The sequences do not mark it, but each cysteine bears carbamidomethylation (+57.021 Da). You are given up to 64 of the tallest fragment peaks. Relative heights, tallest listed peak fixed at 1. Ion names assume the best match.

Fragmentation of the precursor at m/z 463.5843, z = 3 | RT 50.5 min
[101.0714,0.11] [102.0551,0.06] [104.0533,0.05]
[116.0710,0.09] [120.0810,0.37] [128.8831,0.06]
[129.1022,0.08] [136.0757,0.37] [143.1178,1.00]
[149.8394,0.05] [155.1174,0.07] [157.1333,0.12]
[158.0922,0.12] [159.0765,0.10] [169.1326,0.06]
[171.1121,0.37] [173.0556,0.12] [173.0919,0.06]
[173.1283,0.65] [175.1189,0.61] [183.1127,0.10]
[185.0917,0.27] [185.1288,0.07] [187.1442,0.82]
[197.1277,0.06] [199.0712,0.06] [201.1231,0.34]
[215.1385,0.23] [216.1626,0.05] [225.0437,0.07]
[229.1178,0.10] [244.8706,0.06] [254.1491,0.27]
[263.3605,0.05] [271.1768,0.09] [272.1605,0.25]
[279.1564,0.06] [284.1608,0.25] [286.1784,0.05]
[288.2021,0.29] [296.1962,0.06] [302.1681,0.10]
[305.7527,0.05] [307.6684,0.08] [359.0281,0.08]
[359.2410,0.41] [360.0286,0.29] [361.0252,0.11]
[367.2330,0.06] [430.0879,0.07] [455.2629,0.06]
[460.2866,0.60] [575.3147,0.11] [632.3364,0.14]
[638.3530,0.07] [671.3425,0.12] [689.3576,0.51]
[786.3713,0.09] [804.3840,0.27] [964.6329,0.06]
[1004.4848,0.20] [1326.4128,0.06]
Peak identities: 175.12: y1, 288.20: y2, 359.24: y3, 460.29: y4, 575.31: y5, 632.34: y6, 689.36: y7, 804.38: y8, 171.11: b2, 272.16: b3, 158.09: y1-NH3, 271.18: y2-NH3, 279.16: y5-H2O^2+, 307.67: y6-H2O^2+, 671.34: y7-H2O, 786.37: y8-H2O, 254.15: b3-H2O, 367.23: b4-H2O, 143.12: a2, 157.13: int. AI-CO, 173.06: int. DG, 173.09: int. TA, 173.13: int. VT-CO, 183.11: int. VT-H2O, 185.13: int. AI, 187.14: int. TL-CO, 197.13: int. TL-H2O, 201.12: int. VT, 215.14: int. TL, 229.12: int. LD, 286.18: int. TAI
Best candidate: AVTLSLDGGDTAIR [0.99]
Modifications: none; Formula: C58H101N17O22; Theoretical neutral mass: 1387.7307 Da; Mass error: +0.3 ppm; Share of listed intensity explained: 70%; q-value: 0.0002; Source protein: Mucin-5B (MUC5B, Q9HC84); Measured neutral mass: 1387.731 Da

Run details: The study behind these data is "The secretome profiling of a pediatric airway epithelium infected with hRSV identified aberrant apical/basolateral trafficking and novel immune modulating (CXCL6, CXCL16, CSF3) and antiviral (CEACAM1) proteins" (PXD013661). Biological source: Homo sapiens. TCA/acetone precipitation, RapiGest, reduction/alkylation, trypsin digestion, C18 stage-tip desalting; nanoLC (C18, 90 min gradient) on Q Exactive, data-dependent HCD, label-free. Experimental condition: material: well-differentiated pediatric bronchial epithelial cell culture secretome; time: 96 hours post-infection. The enzyme used for digestion was trypsin. The instrument in this experiment was Q Exactive; ions were fragmented by HCD.